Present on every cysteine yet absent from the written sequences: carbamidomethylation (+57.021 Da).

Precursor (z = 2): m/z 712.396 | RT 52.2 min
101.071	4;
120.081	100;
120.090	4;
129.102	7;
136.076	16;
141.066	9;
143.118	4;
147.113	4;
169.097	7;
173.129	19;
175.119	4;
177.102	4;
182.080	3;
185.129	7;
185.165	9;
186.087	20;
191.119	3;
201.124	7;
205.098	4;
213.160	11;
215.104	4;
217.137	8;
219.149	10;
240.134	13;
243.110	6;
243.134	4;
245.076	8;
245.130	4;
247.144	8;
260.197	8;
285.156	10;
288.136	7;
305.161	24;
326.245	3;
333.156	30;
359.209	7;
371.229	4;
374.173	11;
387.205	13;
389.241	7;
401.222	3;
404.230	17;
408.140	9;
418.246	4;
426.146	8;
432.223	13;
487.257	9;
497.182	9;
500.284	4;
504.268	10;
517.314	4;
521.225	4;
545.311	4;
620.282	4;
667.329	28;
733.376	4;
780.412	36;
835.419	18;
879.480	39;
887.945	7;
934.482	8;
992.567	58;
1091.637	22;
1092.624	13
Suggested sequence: GGAFVLVLYDEIK
Reliability: possible, 50%
Other contenders: GGAFVLVLYDELK, possible, 50%
Neutral mass: 1422.777 Da
Fragment ions, taking the likeliest candidate:
101.071	4 unassigned;
120.081	100 imm F;
120.090	4 unassigned;
129.102	7 y1-H2O;
136.076	16 imm Y;
141.066	9 unassigned;
143.118	4 unassigned;
147.113	4 y1;
169.097	7 unassigned;
173.129	19 unassigned;
175.119	4 unassigned;
177.102	4 unassigned;
182.080	3 unassigned;
185.129	7 unassigned;
185.165	9 VL-CO internal;
186.087	20 b3;
191.119	3 unassigned;
201.124	7 unassigned;
205.098	4 unassigned;
213.160	11 VL internal;
215.104	4 unassigned;
217.137	8 unassigned;
219.149	10 FV-CO internal;
240.134	13 unassigned;
243.110	6 unassigned;
243.134	4 EI internal;
245.076	8 DE internal;
245.130	4 unassigned;
247.144	8 FV internal;
260.197	8 y2;
285.156	10 unassigned;
288.136	7 unassigned;
305.161	24 a4;
326.245	3 LVL internal;
333.156	30 b4;
359.209	7 unassigned;
371.229	4 y3-H2O;
374.173	11 unassigned;
387.205	13 unassigned;
389.241	7 y3;
401.222	3 unassigned;
404.230	17 a5;
408.140	9 YDE internal;
418.246	4 unassigned;
426.146	8 unassigned;
432.223	13 b5;
487.257	9 unassigned;
497.182	9 unassigned;
500.284	4 unassigned;
504.268	10 y4;
517.314	4 a6;
521.225	4 LYDE internal;
545.311	4 b6;
620.282	4 unassigned;
667.329	28 y5;
733.376	4 unassigned;
780.412	36 y6;
835.419	18 unassigned;
879.480	39 y7;
887.945	7 unassigned;
934.482	8 unassigned;
992.567	58 y8;
1091.637	22 y9;
1092.624	13 unassigned

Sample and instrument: Species sampled: Homo sapiens. Sample details: run type: fraction series; strain: Hep3B; material: cells; health: hepatocellular carcinoma; method: Q Exactive, data-dependent LC-MS/MS; fraction: fraction 13. The method of fragmentation was HCD.